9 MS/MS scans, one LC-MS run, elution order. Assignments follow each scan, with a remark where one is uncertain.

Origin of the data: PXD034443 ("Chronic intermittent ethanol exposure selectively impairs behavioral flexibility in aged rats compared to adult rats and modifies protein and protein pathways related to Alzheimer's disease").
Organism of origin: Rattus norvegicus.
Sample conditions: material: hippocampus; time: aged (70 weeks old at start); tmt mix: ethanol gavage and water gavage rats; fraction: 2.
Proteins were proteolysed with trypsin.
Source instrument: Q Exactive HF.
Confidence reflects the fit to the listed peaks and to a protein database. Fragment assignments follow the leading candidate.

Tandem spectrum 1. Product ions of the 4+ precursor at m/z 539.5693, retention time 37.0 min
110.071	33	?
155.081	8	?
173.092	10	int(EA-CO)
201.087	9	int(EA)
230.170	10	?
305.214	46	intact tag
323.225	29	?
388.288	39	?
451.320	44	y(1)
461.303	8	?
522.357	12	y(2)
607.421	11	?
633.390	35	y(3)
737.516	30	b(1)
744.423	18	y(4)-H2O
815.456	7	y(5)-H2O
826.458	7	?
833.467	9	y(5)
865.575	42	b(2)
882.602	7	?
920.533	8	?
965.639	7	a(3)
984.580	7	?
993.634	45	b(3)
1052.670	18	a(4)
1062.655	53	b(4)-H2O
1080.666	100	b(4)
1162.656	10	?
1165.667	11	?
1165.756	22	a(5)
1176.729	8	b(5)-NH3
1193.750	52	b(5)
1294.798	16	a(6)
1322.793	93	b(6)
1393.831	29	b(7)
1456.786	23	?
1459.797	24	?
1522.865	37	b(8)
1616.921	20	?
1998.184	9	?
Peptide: (tmtpro)-K(tmtpro)QQSLEAEE(-h2o)AK(tmtpro)
Assignment confidence: moderate, 80%
Also possible: (tmtpro)-K(tmtpro)QQSLEAE(-h2o)EAK(tmtpro) [very weak, 10%]
These differ only in where the modification sits.
Protein: Drebrin (Dbn1, Q07266)

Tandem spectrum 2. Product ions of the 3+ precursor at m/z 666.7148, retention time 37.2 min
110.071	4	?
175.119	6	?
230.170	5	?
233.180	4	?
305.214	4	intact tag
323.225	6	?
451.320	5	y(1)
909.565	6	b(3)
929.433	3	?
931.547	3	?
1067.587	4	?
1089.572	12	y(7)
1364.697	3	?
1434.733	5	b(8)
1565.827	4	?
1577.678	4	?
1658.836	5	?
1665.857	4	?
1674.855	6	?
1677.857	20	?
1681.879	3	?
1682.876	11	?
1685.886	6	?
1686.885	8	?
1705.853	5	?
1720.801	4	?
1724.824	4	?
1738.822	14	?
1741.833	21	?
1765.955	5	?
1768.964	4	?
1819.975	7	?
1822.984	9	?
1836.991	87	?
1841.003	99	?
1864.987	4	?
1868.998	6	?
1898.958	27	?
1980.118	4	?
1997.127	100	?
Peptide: (tmtpro)-K(tmtpro)GDSSAEELK(tmtpro) plus a sodium ion in place of a proton (+21.982 Da), site not determined
Assignment confidence: weak, 40%
Also possible: none

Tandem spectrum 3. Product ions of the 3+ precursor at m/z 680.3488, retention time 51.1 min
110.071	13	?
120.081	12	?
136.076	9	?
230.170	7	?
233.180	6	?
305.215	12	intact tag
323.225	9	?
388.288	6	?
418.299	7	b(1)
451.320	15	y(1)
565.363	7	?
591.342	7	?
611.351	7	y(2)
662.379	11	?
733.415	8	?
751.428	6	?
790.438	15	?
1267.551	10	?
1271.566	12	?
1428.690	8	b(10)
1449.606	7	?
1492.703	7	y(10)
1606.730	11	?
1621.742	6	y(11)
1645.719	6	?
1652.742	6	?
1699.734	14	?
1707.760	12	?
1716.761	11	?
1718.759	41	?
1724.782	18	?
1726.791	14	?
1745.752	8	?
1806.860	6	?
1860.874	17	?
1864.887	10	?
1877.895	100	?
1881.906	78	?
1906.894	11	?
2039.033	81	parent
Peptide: (tmtpro)-LETLSNQNSDC(cam)K(tmtpro) + a sodium ion in place of a proton (+21.982 Da) (site open)
Assignment confidence: very weak, 35%
Also possible: none

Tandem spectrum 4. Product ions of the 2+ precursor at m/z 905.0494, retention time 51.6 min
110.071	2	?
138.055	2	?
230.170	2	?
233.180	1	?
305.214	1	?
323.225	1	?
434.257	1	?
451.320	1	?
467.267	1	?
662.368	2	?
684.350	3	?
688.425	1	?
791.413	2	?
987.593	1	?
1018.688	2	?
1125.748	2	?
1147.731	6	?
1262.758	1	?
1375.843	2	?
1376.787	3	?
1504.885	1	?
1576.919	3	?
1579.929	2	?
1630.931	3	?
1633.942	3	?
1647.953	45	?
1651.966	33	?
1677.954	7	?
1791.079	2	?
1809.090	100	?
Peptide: not identified

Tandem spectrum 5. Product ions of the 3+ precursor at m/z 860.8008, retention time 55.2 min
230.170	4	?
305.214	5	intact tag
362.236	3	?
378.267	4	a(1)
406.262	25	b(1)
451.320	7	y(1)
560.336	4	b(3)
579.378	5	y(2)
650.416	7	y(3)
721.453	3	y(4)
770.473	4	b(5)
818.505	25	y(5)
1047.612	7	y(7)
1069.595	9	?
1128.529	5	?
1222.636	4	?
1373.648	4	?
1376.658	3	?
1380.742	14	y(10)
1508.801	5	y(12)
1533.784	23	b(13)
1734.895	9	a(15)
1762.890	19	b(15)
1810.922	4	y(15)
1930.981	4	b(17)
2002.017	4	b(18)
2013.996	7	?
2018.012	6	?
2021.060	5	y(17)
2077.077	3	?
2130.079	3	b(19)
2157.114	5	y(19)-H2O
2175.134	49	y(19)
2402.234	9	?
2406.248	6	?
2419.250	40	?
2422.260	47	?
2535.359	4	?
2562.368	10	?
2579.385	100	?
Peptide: (tmtpro)-TPGPLSSQGAPVDTQPAAQK(tmtpro) with a sodium ion in place of a proton (+21.982 Da) (unlocalised)
Assignment confidence: strong, 90%
Also possible: none
Protein: Synaptojanin-1 (Synj1, Q62910)

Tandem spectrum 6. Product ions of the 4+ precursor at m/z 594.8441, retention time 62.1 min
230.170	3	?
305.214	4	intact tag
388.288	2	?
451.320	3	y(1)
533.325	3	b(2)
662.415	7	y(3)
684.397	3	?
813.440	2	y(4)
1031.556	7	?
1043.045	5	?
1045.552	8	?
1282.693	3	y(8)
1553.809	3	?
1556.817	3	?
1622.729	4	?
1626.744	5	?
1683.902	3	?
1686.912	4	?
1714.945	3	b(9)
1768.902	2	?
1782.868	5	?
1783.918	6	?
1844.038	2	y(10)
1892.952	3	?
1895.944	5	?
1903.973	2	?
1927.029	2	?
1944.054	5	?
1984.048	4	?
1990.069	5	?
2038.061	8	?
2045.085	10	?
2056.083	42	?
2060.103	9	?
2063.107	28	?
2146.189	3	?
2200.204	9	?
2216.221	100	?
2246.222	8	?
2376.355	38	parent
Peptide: (tmtpro)-LDK(tmtpro)ELNIEEPNK(tmtpro) plus a sodium ion in place of a proton (+21.982 Da), site not determined
Assignment confidence: weak, 40%
Also possible: none

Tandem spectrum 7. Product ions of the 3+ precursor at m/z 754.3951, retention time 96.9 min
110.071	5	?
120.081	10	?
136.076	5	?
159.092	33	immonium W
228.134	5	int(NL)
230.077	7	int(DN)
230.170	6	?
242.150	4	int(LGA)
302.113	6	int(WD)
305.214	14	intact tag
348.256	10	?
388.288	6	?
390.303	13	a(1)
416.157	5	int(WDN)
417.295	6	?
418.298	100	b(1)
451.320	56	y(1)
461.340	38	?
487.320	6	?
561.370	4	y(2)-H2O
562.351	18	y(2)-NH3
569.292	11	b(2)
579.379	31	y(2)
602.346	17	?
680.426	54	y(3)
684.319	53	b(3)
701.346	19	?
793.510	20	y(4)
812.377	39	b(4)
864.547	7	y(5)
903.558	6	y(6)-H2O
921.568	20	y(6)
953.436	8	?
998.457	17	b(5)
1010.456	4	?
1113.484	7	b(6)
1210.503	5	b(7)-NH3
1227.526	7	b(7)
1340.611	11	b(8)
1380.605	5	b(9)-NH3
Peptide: (tmtpro)-IC(triox)DQWDNLGALTQK(tmtpro)
Assignment confidence: strong, 90%
Also possible: none
Protein: Alpha-actinin-1 (Actn1, Q9Z1P2); Order taken from the database: none

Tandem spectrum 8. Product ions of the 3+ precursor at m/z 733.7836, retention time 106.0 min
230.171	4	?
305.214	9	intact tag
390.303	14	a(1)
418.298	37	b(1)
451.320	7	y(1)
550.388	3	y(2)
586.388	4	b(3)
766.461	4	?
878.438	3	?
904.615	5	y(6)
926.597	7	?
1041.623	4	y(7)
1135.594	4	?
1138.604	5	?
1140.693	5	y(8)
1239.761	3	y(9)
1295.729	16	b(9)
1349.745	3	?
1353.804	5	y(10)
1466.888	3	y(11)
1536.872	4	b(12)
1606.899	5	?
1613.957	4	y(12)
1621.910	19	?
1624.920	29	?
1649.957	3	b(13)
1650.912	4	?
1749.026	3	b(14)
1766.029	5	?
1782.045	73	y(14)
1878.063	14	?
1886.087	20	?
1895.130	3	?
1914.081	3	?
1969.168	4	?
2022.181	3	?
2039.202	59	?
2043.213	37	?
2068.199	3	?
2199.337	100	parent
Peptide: (tmtpro)-IPAFLNVVDIAGLVK(tmtpro) and a sodium ion in place of a proton (+21.982 Da), position not fixed by the fragments
Assignment confidence: strong, 90%
Also possible: none
Protein: Obg-like ATPase 1 (Ola1, A0JPJ7)

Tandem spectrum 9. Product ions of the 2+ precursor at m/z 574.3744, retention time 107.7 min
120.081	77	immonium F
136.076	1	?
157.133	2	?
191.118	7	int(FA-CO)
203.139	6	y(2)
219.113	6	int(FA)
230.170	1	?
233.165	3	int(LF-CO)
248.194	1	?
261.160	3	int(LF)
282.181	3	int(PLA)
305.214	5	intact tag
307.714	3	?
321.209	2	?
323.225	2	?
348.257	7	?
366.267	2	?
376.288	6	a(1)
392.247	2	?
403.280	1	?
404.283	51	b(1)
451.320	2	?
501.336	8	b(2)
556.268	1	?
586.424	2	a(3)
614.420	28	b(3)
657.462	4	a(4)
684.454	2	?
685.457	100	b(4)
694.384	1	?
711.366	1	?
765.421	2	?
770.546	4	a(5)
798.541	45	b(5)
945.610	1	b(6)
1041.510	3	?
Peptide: (tmtpro)-VPLALFAL
Assignment confidence: very strong, 99%
Also possible: none
Protein: Xaa-Pro dipeptidase (Pepd, Q5I0D7); Order taken from the database: A7-L8